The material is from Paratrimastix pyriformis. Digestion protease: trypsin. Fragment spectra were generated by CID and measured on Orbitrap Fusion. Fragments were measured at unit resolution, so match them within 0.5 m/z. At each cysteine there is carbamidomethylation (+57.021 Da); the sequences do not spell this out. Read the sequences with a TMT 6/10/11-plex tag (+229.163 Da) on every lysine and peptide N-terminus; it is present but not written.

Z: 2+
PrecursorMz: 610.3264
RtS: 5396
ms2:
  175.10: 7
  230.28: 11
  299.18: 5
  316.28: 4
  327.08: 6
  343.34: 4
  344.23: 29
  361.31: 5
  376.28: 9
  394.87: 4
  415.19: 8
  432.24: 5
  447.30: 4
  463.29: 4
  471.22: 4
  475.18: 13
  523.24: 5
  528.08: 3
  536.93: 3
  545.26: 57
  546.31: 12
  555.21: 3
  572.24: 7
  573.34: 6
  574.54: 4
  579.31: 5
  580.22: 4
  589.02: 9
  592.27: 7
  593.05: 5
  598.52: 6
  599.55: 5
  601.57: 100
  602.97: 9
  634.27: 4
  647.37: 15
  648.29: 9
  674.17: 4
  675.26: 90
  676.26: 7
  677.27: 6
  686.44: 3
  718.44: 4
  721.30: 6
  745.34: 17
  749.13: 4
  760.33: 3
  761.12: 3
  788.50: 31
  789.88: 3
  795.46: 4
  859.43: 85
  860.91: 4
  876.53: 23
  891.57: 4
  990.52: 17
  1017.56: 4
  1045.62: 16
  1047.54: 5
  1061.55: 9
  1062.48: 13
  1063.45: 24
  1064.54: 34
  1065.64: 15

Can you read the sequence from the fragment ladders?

Since the precursor at m/z 610.3264 has charge 2+, its neutral mass is 1218.638 Da.

y ions: C-terminus first, starting mass water plus a proton (19.018):
y1 175.10: +156.08 = R
y2 361.31: +186.21 = W
y3 432.24: +70.93 = A
y4 545.26: +113.02 = L/I
y6 745.34: +200.08 = a mass that would fit A + E, or L/I + S, or T + V
y7 876.53: +131.19 = M
End of the y ladder to MH+: 343.12 = N with the terminal +229.16

b-ion ladder, read starting at the N-terminus, from a single proton (1.007):
b1 344.23: +343.22 = N with the terminal +229.16
b2 475.18: +130.95 = M
b4 675.26: +200.08 = a mass that would fit A + E, or L/I + S, or T + V
b5 788.50: +113.24 = L/I
b6 859.43: +70.93 = A
b7 1045.62: +186.19 = W
From the last b ion up to MH+ less water: 156.01 = R

The steps fix NM<gap 200.08>LAWR, where a mass stands for residues that they leave open. Read L as L or I.

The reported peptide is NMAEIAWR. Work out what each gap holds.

Gap 200.08 -> AE (200.080)
Its calculated mass is 1218.638 Da, and the precursor gives 1218.638.

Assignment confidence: secure
Fragment annotation: y1 175.10 | a1 316.28 | b1 344.23 | y2 361.31 | y3-NH3 415.19 | y3 432.24 | a2 447.30 | b2 475.18 | y4 545.26 | precursor-H2O++ 601.57 | a4 647.37 | b4 675.26 | b4 13C 676.26 | y6 745.34 | b5 788.50 | b6 859.43 | y7 876.53 | a7 1017.56 | b7 1045.62